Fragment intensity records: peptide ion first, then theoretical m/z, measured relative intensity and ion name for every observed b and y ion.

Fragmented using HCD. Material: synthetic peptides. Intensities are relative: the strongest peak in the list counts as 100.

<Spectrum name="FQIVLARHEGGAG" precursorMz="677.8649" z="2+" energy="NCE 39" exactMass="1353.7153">
<m_z>147.076 276.134 389.218 434.225 483.759 488.287 527.221 540.301 683.322 754.359 828.509 867.443 966.512 1079.596 1207.654</m_z>
<intensity>2 100 17 1 2 2 15 1 7 23 2 40 48 39 1</intensity>
<ann>"y2" "b2" "b3" "y9++" "y10++" "b4" "y6" "y11++" "y7" "y8" "b7" "y9" "y10" "y11" "y12"</ann>
</Spectrum>

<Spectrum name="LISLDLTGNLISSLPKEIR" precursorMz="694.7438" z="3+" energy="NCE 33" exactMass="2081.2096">
<m_z>175.119 227.175 288.203 314.207 321.700 378.242 417.246 465.274 521.816 542.318 545.341 578.358 635.380 642.393 663.891 714.414 755.477 770.956 828.470 842.509 885.012 927.515 928.528 929.541 985.070 1040.599 1042.625 1155.710 1269.753 1326.774 1427.822</m_z>
<intensity>8 44 22 20 3 2 5 3 5 6 3 3 5 59 19 26 11 19 29 19 10 4 41 100 2 2 46 12 6 14 8</intensity>
<ann>"y1" "b2" "y2" "b3" "y5++" "y6++" "y3" "y8++" "y9++" "b5" "y4" "y10++" "y11++" "y5" "y12++" "y13++" "y6" "y14++" "y15++" "y7" "y16++" "b9" "y17++" "y8" "y18++" "b10" "y9" "y10" "y11" "y12" "y13"</ann>
</Spectrum>

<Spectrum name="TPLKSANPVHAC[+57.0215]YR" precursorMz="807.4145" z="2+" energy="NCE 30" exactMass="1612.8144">
<m_z>175.119 199.108 312.192 440.287 498.213 527.319 569.250 587.775 598.356 651.822 706.309 708.364 712.399 756.891 805.377 902.430 908.520 1016.473 1045.579 1087.510 1116.616 1174.542 1302.637 1415.721</m_z>
<intensity>7 21 21 21 10 10 24 3 7 41 24 21 21 31 7 86 7 38 7 34 3 100 21 10</intensity>
<ann>"y1" "b2" "b3" "b4" "y3" "b5" "y4" "y10++" "b6" "y11++" "y5" "y12++" "b7" "y13++" "y6" "y7" "b9" "y8" "b10" "y9" "b11" "y10" "y11" "y12"</ann>
</Spectrum>

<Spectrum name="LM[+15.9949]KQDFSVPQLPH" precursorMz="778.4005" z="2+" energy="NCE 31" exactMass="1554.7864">
<m_z>156.077 253.130 261.127 366.214 389.222 494.272 517.280 591.325 632.307 648.341 690.393 721.858 777.425 866.408 924.494 965.476 1039.521 1167.579 1190.587 1295.674 1303.672</m_z>
<intensity>39 100 11 11 3 1 5 51 5 7 4 2 4 2 4 8 5 2 2 3 3</intensity>
<ann>"y1" "y2" "b2" "y3" "b3" "y4" "b4" "y5" "b5" "y11++" "y6" "y12++" "y7" "b7" "y8" "b8" "y9" "y10" "b10" "y11" "b11"</ann>
</Spectrum>

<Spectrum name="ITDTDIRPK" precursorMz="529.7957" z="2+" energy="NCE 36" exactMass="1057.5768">
<m_z>147.113 215.139 244.166 330.166 365.216 400.267 422.730 473.254 513.351 546.241 628.378 729.425 815.426 844.452 945.500</m_z>
<intensity>2 18 10 3 6 11 4 9 100 2 21 45 2 75 64</intensity>
<ann>"y1" "b2" "y2" "b3" "y6++" "y3" "y7++" "y8++" "y4" "b5" "y5" "y6" "b7" "y7" "y8"</ann>
</Spectrum>

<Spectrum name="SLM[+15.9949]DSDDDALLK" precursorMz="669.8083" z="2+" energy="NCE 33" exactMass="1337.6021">
<m_z>147.113 201.123 260.197 348.159 373.281 444.318 463.186 550.218 559.345 569.750 626.292 674.372 789.399 876.431 966.336 991.458 1138.493</m_z>
<intensity>41 57 44 18 23 32 6 2 21 30 6 22 32 63 2 100 43</intensity>
<ann>"y1" "b2" "y2" "b3" "y3" "y4" "b4" "b5" "y5" "y10++" "y11++" "y6" "y7" "y8" "b9" "y9" "y10"</ann>
</Spectrum>

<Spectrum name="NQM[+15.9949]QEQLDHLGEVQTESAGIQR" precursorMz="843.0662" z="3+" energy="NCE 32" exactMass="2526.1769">
<m_z>175.119 243.109 303.178 390.144 416.262 473.283 518.203 544.320 570.741 627.283 631.352 647.245 720.315 760.395 762.892 775.304 820.405 861.442 876.947 888.388 940.977 989.501 1005.498 1069.527 1088.569 1143.045 1217.612 1274.634 1387.718 1439.622 1524.776 1538.690 1639.803</m_z>
<intensity>18 59 11 21 6 37 7 23 6 4 69 4 10 51 20 4 15 100 12 3 8 73 24 17 40 28 10 73 24 5 9 3 5</intensity>
<ann>"y1" "b2" "y2" "b3" "y3" "y4" "b4" "y5" "b9++" "b10++" "y6" "b5" "b12++" "y7" "y14++" "b6" "y15++" "y8" "y16++" "b7" "y17++" "y9" "y18++" "y19++" "y10" "y20++" "y11" "y12" "y13" "b12" "y14" "b13" "y15"</ann>
</Spectrum>

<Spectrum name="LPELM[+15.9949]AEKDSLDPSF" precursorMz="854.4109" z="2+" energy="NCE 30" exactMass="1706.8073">
<m_z>166.086 211.144 253.118 340.187 350.171 453.271 465.198 522.258 565.774 600.306 671.343 679.829 728.355 771.871 797.869 800.386 908.436 928.481 1037.479 1043.508 1108.516 1130.540 1243.624 1255.551 1358.651 1368.635</m_z>
<intensity>4 10 20 23 100 6 12 2 2 8 5 9 2 6 8 7 4 2 2 4 4 6 4 3 24 2</intensity>
<ann>"y1" "b2" "y2" "b3" "y3" "b4" "y4" "b9++" "b10++" "b5" "b6" "b12++" "b13++" "b14++" "y14++" "b7" "y8" "b8" "y9" "b9" "y10" "b10" "b11" "y11" "b12" "y12"</ann>
</Spectrum>

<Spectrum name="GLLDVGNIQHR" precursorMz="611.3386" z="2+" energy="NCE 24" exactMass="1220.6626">
<m_z>171.113 284.197 312.178 399.224 412.230 440.236 469.744 498.292 526.286 667.363 724.385 823.453 938.480 1051.564</m_z>
<intensity>20 10 20 30 20 20 30 20 80 10 100 30 50 10</intensity>
<ann>"b2" "b3" "y2" "b4" "y7++" "y3" "y8++" "b5" "y9++" "y5" "y6" "y7" "y8" "y9"</ann>
</Spectrum>

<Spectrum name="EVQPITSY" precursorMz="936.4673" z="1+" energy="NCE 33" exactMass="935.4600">
<m_z>182.081 269.113 357.177 370.161 454.230 483.245 567.314 580.298 668.361 755.393</m_z>
<intensity>13 14 52 38 8 4 3 100 2 2</intensity>
<ann>"y1" "y2" "b3" "y3" "b4" "y4" "b5" "y5" "b6" "b7"</ann>
</Spectrum>